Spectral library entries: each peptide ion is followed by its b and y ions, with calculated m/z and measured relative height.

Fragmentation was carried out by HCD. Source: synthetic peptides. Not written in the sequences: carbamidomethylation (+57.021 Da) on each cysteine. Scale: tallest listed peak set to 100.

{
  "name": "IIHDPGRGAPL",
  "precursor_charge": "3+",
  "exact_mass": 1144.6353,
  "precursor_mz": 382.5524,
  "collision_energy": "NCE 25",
  "peakList": {"132.102": [2, "y(1)"],"227.175": [1, "b(2)"],"229.155": [5, "y(2)"],"240.134": [2, "b(4)(2+)"],"334.198": [2, "y(7)(2+)"],"364.234": [3, "b(3)"],"423.733": [2, "b(8)(2+)"],"459.251": [100, "b(9)(2+)"],"479.261": [3, "b(4)"],"507.778": [3, "b(10)(2+)"],"516.783": [3, "y(10)(2+)"],"667.389": [4, "y(7)"]}
}

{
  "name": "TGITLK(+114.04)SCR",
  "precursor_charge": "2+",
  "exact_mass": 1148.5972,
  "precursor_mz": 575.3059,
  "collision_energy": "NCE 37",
  "peakList": {"159.076": [16, "b(2)"],"175.119": [28, "y(1)"],"272.160": [15, "b(3)"],"332.663": [3, "y(4)(2+)"],"335.150": [6, "y(2)"],"373.208": [8, "b(4)"],"389.205": [5, "y(5)(2+)"],"422.182": [34, "y(3)"],"439.729": [4, "y(6)(2+)"],"664.320": [65, "y(4)"],"777.404": [44, "y(5)"],"878.451": [100, "y(6)"],"991.535": [9, "y(7)"],"1048.557": [5, "y(8)"]}
}

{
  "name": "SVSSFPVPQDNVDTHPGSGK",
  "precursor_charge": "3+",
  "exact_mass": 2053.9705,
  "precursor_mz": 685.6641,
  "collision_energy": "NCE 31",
  "peakList": {"147.113": [1, "y(1)"],"187.108": [26, "b(2)"],"204.134": [1, "y(2)"],"274.140": [6, "b(3)"],"291.166": [1, "y(3)"],"348.188": [2, "y(4)"],"361.172": [2, "b(4)"],"445.241": [27, "y(5)"],"508.240": [1, "b(5)"],"582.299": [3, "y(6)"],"627.789": [2, "y(12)(2+)"],"676.315": [100, "y(13)(2+)"],"683.347": [8, "y(7)"],"725.850": [4, "y(14)(2+)"],"774.376": [13, "y(15)(2+)"],"798.374": [7, "y(8)"],"847.910": [4, "y(16)(2+)"],"897.442": [2, "y(9)"],"934.942": [2, "y(18)(2+)"],"1011.485": [4, "y(10)"],"1126.512": [7, "y(11)"],"1351.624": [16, "y(13)"]}
}

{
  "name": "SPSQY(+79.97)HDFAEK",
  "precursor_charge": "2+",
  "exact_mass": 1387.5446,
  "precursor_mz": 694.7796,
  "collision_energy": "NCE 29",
  "peakList": {"147.113": [26, "y(1)"],"185.092": [18, "b(2)"],"272.124": [4, "b(3)"],"276.155": [13, "y(2)"],"347.193": [15, "y(3)"],"494.261": [29, "y(4)"],"495.192": [6, "y(7)(2+)"],"521.687": [5, "b(8)(2+)"],"557.206": [7, "b(9)(2+)"],"559.221": [17, "y(8)(2+)"],"602.737": [100, "y(9)(2+)"],"609.288": [11, "y(5)"],"621.727": [14, "b(10)(2+)"],"643.212": [4, "b(5)"],"651.264": [73, "y(10)(2+)"],"746.347": [19, "y(6)"],"780.271": [4, "b(6)"],"895.298": [19, "b(7)"],"989.376": [28, "y(7)"],"1042.367": [6, "b(8)"],"1113.404": [21, "b(9)"],"1117.435": [6, "y(8)"],"1204.467": [35, "y(9)"],"1242.446": [29, "b(10)"]}
}

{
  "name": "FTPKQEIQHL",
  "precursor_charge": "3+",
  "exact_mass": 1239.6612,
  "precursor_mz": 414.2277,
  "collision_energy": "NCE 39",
  "peakList": {"132.102": [5, "y(1)"],"249.123": [14, "b(2)"],"269.161": [100, "y(2)"],"397.219": [10, "y(3)"],"448.253": [6, "y(7)(2+)"],"496.780": [3, "y(8)(2+)"],"510.303": [8, "y(4)"],"639.346": [8, "y(5)"],"767.405": [7, "y(6)"],"895.500": [9, "y(7)"]}
}

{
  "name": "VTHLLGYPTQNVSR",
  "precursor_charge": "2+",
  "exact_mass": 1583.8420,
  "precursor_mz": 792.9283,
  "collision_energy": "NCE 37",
  "peakList": {"175.119": [14, "y(1)"],"201.123": [3, "b(2)"],"262.151": [5, "y(2)"],"338.182": [95, "b(3)"],"361.219": [3, "y(3)"],"451.266": [25, "b(4)"],"475.262": [5, "y(4)"],"564.350": [3, "b(5)"],"603.321": [4, "y(5)"],"621.372": [5, "b(6)"],"692.870": [2, "y(12)(2+)"],"704.369": [3, "y(6)"],"801.421": [59, "y(7)"],"964.485": [19, "y(8)"],"1021.506": [100, "y(9)"],"1134.590": [99, "y(10)"],"1247.674": [46, "y(11)"]}
}